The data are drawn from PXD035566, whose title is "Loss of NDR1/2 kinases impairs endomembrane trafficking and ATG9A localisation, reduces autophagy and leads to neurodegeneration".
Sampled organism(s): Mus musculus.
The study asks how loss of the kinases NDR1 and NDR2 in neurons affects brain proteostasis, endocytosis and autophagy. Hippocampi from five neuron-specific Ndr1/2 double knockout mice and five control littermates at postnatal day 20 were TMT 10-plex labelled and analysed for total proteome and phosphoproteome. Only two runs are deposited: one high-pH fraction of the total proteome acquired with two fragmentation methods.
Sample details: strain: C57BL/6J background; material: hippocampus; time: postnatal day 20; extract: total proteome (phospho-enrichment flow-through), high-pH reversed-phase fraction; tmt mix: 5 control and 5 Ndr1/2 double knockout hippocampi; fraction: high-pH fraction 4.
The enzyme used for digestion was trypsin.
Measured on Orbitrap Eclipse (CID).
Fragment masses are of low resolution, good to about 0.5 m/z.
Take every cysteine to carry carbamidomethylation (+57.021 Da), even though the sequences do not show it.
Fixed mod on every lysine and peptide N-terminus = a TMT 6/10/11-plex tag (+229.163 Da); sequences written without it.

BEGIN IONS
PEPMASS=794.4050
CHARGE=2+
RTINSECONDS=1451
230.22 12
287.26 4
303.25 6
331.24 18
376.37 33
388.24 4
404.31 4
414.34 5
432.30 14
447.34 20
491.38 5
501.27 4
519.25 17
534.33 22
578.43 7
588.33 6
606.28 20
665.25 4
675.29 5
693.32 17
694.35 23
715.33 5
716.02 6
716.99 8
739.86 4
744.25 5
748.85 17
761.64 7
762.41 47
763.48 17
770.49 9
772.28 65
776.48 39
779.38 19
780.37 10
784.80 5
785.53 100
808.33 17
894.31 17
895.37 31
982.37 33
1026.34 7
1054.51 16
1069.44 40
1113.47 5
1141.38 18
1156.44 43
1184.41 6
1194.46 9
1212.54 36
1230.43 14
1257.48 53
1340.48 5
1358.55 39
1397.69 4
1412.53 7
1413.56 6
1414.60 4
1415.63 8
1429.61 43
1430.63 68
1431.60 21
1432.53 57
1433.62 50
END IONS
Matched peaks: 376.37 y(1); 447.34 y(2); 534.33 y(3); 694.35 y(4); 808.33 y(5); 895.37 y(6); 982.37 y(7); 1069.44 y(8); 1156.44 y(9); 1257.48 y(10); 331.24 b(1); 432.30 b(2); 519.25 b(3); 606.28 b(4); 693.32 b(5); 894.31 b(7); 1054.51 b(8); 1141.38 b(9); 1212.54 b(10); 414.34 b(2)-H2O; 501.27 b(3)-H2O; 588.33 b(4)-H2O; 675.29 b(5)-H2O; 762.41 b(6)-H2O; 1194.46 b(10)-H2O; 303.25 a(1); 404.31 a(2); 491.38 a(3); 578.43 a(4); 665.25 a(5); 1026.34 a(8); 1113.47 a(9); 1184.41 a(10); 785.53 precursor-H2O(2+); 763.48 b(6)-H2O 13C
Proposed peptide: TTSSSSNCSAK
Posterior probability: 0.99
Modifications: only the fixed ones
Elemental formula: C57[13C]8H112N16[15N]2O25S
Theoretical neutral mass: 1586.7976 Da
Precursor error: -1.3 ppm
Share of listed intensity explained: 57%
Bonds covered: 10 of 10
Order not shown by the fragments: none